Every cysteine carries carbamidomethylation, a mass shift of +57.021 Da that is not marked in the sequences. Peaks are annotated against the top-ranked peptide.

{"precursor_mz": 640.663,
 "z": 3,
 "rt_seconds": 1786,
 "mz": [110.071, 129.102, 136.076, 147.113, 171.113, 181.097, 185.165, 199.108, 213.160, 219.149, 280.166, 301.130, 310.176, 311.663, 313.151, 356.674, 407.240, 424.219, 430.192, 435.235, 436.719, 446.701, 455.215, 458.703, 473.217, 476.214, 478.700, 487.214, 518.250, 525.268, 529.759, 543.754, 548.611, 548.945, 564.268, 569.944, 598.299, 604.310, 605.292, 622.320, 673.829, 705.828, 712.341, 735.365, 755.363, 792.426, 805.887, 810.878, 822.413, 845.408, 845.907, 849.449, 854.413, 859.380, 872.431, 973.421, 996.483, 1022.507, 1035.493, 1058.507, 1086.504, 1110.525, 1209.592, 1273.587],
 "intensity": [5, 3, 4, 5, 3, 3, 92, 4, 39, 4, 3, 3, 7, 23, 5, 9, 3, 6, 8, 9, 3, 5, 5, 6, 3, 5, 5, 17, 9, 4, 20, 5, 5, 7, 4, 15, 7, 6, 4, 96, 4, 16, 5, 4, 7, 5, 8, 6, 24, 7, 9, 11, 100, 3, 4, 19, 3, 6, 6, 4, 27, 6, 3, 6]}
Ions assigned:
147.113: y1 +K
310.176: y2 +Y
424.219: y3 +N
525.268: y4 +T
622.320: y5 +P
311.663: y5^2
792.426: y7 +GI
849.449: y8 +G
996.483: y9 +M[Oxidation]
1110.525: y10 +N
1273.587: y11 +Y
705.828: y12^2 +H
755.363: y13^2 +V
805.887: y14^2 +T
854.413: y15^2 +P
569.944: y15^3
213.160: b2 +VL
129.102: y1-H2O
604.310: y5-H2O
605.292: y5-NH3
1209.592: y11-CH4SO
673.829: y12-CH4SO^2
822.413: y15-CH4SO^2
845.408: y15-H2O^2
845.907: y15-NH3^2
185.165: a2
171.113: internal GI
181.097: internal PT-H2O
199.108: internal PT
301.130: internal HY
313.151: internal PTN
435.235: internal PTVH
476.214: internal PTNY
598.299: internal PTVHY
712.341: internal PTVHYN
110.071: H immonium
136.076: Y immonium
Likeliest peptide: VLPTVHYNM[Oxidation]GGIPTNYK
Estimated probability: 99%
PTMs: oxidation on M9
Molecular formula: C87H134N22O25S
Monoisotopic mass: 1918.9611 Da
Matched intensity: 74%
Backbone bonds with an ion: 14 of 16
Species: Homo sapiens
Measured neutral mass: 1918.967 Da

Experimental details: Material from Homo sapiens was analysed. The sample: clinical group: histologically normal; time: adult; material: kidney; extract: basic reversed-phase peptide fractionation; method: basic reversed-phase fractionation, LTQ Orbitrap Velos; fraction: 01. The fragments were produced by HCD.